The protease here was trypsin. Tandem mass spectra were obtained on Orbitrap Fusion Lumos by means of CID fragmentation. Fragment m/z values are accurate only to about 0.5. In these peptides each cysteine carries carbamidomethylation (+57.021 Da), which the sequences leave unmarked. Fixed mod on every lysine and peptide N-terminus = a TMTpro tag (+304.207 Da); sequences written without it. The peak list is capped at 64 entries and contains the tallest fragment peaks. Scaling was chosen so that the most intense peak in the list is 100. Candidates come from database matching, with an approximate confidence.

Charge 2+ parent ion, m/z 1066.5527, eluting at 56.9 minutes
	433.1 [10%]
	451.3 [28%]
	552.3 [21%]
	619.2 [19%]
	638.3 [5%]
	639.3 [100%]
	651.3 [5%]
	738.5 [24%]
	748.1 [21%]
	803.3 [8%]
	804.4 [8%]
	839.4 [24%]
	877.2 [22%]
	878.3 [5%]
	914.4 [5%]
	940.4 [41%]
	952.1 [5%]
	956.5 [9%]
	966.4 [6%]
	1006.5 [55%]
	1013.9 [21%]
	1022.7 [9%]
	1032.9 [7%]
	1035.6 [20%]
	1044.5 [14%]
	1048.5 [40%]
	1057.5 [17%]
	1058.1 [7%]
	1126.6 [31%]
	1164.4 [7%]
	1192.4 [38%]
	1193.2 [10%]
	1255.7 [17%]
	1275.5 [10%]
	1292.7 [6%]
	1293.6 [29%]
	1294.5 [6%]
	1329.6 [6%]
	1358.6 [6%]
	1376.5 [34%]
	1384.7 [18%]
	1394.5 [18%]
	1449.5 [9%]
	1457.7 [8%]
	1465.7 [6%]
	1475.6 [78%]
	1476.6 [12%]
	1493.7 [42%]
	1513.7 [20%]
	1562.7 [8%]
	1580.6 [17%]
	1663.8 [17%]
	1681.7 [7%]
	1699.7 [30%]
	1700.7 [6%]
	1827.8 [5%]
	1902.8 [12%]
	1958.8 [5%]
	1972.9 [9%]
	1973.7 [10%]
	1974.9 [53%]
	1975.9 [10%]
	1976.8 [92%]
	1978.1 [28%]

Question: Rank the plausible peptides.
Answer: QGEEEEWTTVSTK
Assignment confidence: 99%
Next best: none close

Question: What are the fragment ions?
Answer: 433.1 -> b(1), 451.3 -> y(1), 552.3 -> y(2), 619.2 -> b(3), 639.3 -> y(3), 738.5 -> y(4), 748.1 -> b(4), 839.4 -> y(5), 877.2 -> b(5), 878.3 -> b(5) M+1, 940.4 -> y(6), 1006.5 -> b(6), 1057.5 -> p-H2O^2+, 1126.6 -> y(7), 1164.4 -> a(7), 1192.4 -> b(7), 1255.7 -> y(8), 1275.5 -> b(8)-H2O, 1293.6 -> b(8), 1294.5 -> b(8) M+1, 1376.5 -> b(9)-H2O, 1384.7 -> y(9), 1394.5 -> b(9), 1465.7 -> a(10), 1475.6 -> b(10)-H2O, 1493.7 -> b(10), 1513.7 -> y(10), 1562.7 -> b(11)-H2O, 1580.6 -> b(11), 1663.8 -> b(12)-H2O, 1699.7 -> y(12), 1700.7 -> y(12) M+1

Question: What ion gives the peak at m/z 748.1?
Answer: Peak m/z 748.1 -> b(4): the first 4 residues (QGEE), charge 1+.